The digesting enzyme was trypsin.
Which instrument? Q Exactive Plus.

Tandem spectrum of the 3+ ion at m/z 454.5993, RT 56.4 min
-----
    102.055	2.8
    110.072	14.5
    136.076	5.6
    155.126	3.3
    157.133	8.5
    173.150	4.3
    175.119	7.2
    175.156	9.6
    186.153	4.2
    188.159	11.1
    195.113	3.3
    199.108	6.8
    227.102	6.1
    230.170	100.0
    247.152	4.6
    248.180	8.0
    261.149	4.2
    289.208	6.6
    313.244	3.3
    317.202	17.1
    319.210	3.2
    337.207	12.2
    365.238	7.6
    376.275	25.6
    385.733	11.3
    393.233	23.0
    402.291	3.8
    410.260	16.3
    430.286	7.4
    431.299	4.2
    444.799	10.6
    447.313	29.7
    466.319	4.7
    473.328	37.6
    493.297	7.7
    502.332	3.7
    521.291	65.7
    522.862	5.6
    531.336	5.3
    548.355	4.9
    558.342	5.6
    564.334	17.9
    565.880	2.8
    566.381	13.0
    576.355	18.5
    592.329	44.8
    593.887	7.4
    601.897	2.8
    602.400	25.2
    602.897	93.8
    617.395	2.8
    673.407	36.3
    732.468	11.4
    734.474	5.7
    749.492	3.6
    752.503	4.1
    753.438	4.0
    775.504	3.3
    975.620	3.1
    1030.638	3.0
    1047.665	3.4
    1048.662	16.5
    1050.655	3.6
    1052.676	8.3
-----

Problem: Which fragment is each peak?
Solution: {"y1": 376.275, "y2": 447.313, "y3": 576.355, "y4": 673.407, "y4 2+": 337.207, "y5 2+": 385.733, "b1": 393.233, "b2": 521.291, "b3": 592.329, "y2-NH3": 430.286, "y3-H2O": 558.342, "y5-NH3": 753.438, "a1": 365.238, "a2": 493.297, "a3": 564.334, "imm. E": 102.055, "imm. Y": 136.076, "whole tag": 230.170}

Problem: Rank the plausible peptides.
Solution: [TMT6plex]-YQAPPEAK[TMT6plex]
Estimated probability: 0.99

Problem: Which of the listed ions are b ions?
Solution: b1, b2 and b3.